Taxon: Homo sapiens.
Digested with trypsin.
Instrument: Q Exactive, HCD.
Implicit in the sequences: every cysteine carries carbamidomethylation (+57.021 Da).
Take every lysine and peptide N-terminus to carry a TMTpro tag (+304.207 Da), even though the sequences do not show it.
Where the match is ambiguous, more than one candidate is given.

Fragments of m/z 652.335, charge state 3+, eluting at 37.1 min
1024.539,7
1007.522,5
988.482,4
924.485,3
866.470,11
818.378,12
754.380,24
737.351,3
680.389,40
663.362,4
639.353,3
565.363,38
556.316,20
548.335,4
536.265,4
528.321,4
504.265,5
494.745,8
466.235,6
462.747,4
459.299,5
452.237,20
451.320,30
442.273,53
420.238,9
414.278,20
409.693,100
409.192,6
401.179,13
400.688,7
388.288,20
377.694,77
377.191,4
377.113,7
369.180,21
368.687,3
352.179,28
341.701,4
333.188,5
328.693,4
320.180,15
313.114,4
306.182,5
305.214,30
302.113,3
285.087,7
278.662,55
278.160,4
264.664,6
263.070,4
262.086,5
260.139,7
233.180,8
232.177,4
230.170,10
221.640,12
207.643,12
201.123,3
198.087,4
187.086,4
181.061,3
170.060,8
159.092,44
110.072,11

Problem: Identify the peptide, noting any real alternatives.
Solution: HNM(ox)DIGTWDNK, 99%

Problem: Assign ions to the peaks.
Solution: 409.693: b4 2+, 278.662: b2 2+, 442.273: b1, 159.092: imm(W), 680.389: y3, 565.363: y2, 451.320: y1, 305.214: whole tag, 352.179: b3 2+, 754.380: b4-CH4SO, 414.278: a1, 556.316: b2, 401.179: b4-NH3 2+, 818.378: b4, 221.640: b1 2+, 866.470: y4, 110.072: imm(H), 494.745: b6 2+, 1024.539: y6, 377.113: internal NM(ox)D, 400.688: b4-H2O 2+, 466.235: b5 2+, 262.086: internal NM(ox), 663.362: y3-NH3, 263.070: internal M(ox)D, 528.321: a2, 536.265: b7-H2O 2+, 988.482: b6, 548.335: y2-NH3, 924.485: b6-CH4SO, 639.353: b3-CH4SO, 302.113: internal WD

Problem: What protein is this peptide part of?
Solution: YTH domain-containing family protein 1 (YTHDF1, Q9BYJ9), residues 267 to 277 (not unique: other genes encoding it, 1).